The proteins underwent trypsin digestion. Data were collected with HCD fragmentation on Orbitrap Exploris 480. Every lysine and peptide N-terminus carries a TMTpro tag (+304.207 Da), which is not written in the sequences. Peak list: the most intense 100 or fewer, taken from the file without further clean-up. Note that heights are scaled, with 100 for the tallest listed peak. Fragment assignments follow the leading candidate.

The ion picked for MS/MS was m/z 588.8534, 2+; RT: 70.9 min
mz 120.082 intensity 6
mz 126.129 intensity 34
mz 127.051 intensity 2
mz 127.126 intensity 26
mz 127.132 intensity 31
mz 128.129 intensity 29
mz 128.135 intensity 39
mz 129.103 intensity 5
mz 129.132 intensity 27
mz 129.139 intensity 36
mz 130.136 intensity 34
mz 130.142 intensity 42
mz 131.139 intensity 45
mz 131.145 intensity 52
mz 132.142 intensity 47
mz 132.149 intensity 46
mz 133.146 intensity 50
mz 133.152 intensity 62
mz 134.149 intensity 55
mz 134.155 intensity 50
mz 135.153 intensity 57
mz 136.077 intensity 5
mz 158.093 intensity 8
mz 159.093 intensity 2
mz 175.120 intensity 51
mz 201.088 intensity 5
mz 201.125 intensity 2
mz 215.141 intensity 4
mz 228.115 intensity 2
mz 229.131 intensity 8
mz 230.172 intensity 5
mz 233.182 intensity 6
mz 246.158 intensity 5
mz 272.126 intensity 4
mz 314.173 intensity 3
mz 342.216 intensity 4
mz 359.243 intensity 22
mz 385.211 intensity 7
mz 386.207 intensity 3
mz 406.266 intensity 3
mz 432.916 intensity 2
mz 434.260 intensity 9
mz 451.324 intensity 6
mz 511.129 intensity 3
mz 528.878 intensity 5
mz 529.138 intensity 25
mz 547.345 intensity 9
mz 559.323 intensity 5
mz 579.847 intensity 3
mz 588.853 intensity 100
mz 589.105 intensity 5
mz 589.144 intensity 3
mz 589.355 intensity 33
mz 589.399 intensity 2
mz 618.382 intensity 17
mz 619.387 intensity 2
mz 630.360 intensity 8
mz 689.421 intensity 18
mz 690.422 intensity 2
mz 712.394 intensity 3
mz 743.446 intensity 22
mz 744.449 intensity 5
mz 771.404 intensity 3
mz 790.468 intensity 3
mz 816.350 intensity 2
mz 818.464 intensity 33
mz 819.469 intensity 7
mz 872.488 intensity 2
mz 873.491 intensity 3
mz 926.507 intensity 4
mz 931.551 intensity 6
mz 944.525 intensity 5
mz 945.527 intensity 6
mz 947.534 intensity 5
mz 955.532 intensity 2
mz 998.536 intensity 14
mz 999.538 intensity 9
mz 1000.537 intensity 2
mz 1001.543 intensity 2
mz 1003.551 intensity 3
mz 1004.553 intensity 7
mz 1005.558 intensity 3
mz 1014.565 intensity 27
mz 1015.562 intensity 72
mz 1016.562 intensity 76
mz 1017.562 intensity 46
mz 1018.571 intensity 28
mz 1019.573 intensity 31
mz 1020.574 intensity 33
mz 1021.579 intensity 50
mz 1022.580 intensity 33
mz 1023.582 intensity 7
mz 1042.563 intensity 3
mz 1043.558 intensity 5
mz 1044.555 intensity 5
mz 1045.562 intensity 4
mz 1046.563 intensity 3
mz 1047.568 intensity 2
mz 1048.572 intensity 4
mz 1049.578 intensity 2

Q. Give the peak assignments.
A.
588.853  precursor++
133.152  tag reporter
135.153  tag reporter
134.149  tag reporter
131.145  tag reporter
175.120  y1
134.155  tag reporter
133.146  tag reporter
132.142  tag reporter
132.149  tag reporter
131.139  tag reporter
130.142  tag reporter
128.135  tag reporter
129.139  tag reporter
126.129  tag reporter
130.136  tag reporter
589.355  precursor++ 13C
818.464  b5
127.132  tag reporter
128.129  tag reporter
129.132  tag reporter
127.126  tag reporter
743.446  y7
359.243  y3
689.421  b4
618.382  b3
434.260  b1
547.345  b2
158.093  y1-NH3
229.131  y2-NH3
630.360  y6
819.469  b5 13C
385.211  int. LAAE
931.551  b6
246.158  y2
559.323  y5
744.449  y7 13C
272.126  int. AAE
342.216  y3-NH3
314.173  int. AEL
406.266  a1
790.468  a5
579.847  precursor-H2O++
690.422  b4 13C
619.387  b3 13C

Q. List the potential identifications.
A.
* ELAAELAR | high

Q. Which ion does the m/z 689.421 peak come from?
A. What appears at m/z 689.421 is b4, namely the first 4 residues (ELAA), charge 1+.

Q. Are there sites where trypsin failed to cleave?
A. Missed sites: 0.